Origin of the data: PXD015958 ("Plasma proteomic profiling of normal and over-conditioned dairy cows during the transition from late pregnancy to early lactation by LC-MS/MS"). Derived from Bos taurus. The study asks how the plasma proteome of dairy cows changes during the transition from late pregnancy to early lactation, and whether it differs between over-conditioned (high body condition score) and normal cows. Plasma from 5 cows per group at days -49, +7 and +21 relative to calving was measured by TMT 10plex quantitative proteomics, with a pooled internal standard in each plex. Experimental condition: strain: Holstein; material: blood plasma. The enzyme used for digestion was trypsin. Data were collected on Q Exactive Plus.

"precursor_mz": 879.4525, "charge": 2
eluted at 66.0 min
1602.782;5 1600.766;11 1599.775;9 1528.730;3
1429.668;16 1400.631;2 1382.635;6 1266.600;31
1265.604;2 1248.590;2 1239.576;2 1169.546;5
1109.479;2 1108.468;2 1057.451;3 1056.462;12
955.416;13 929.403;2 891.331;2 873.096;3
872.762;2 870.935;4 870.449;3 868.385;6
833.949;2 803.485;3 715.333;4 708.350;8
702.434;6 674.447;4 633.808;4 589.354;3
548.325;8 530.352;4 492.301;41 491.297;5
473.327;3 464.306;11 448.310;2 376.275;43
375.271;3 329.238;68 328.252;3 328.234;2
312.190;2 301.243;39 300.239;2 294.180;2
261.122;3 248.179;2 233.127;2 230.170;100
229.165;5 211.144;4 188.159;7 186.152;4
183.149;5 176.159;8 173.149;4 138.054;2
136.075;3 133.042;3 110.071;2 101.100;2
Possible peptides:
- (tmt)-VYPLSSC(pam)C(cam)GDK(tmt) 0.70
Precursor neutral mass: 1756.890 Da
What each peak is: 133.042 is imm C(cam) | 136.075 is imm Y | 183.149 is internal-PL-CO | 211.144 is internal-PL | 230.170 is tag ion | 233.127 is internal-YP-CO | 261.122 is internal-YP | 301.243 is a1+ | 329.238 is b1+ | 376.275 is y1+ | 464.306 is a2+ | 491.297 is y2+ | 492.301 is b2+ | 548.325 is y3+ | 589.354 is b3+ | 633.808 is y9++ | 674.447 is a4+ | 702.434 is b4+ | 708.350 is y4+ | 715.333 is y10++ | 870.449 is prec-H2O++ | 870.935 is prec-NH3++ | 1056.462 is y7+ | 1169.546 is y8+ | 1248.590 is y9-H2O+ | 1266.600 is y9+ | 1382.635 is b10+ | 1429.668 is y10+